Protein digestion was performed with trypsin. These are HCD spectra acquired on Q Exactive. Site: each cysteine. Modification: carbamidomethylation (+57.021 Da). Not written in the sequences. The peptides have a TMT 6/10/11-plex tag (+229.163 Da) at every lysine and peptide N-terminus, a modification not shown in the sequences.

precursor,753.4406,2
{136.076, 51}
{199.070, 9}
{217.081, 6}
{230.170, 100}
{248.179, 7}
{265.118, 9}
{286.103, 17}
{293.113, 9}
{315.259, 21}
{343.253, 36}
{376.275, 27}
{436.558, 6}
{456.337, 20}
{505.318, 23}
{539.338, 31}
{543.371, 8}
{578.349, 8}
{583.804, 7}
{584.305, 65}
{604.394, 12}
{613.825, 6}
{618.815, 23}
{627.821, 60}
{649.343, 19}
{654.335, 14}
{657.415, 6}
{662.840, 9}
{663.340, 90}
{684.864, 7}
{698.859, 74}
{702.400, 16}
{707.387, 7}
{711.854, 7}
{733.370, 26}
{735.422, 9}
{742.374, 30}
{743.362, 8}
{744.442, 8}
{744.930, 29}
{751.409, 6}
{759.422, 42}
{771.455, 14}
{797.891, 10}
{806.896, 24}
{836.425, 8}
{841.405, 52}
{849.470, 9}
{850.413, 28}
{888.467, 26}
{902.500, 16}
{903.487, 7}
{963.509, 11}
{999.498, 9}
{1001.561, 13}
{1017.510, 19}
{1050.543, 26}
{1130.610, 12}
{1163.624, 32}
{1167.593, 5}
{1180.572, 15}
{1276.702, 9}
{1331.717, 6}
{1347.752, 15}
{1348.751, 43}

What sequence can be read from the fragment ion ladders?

The neutral mass is 1504.867 Da for the 2+ precursor at m/z 753.4406.

With water plus a proton (19.018) as the starting point, the y ladder from the C-terminus reads:
y1 376.275: +357.257 = K(+229.16)
y2 505.318: +129.043 = E
y3 604.394: +99.076 = V
y4 735.422: +131.028 = M
y5 849.470: +114.048 = N
y6 963.509: +114.039 = N
y7 1050.543: +87.034 = S
y8 1163.624: +113.081 = L/I
The last y ion falls 342.25 short of MH+, which corresponds to L/I with the terminal +229.16

For the b series, read from the N-terminus and start from a proton (1.007):
b1 343.253: +342.246 = L/I with the terminal +229.16
b2 456.337: +113.084 = L/I
b3 543.371: +87.034 = S
b4 657.415: +114.044 = N
b5 771.455: +114.040 = N
b6 902.500: +131.045 = M
b7 1001.561: +99.061 = V
b8 1130.610: +129.049 = E
The gap from the last b ion to the whole peptide (MH+, less water) is 357.25, which corresponds to K(+229.16)

The peptide ILSNNMVEK is the match, with a theoretical mass of 1504.869 Da. The masses do not tell L from I, so that choice is not read from the ladders.

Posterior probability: 99%
Fragment annotation:
mz,ion
230.170,intact tag
343.253,b1
1163.624,y8
744.930,precursor-NH3++
376.275,y1
1050.543,y7
505.318,y2
315.259,a1
456.337,b2
902.500,b6
771.455,b5
1001.561,b7
1130.610,b8
604.394,y3
963.509,y6
849.470,y5
735.422,y4
543.371,b3
744.442,precursor-H2O++
657.415,b4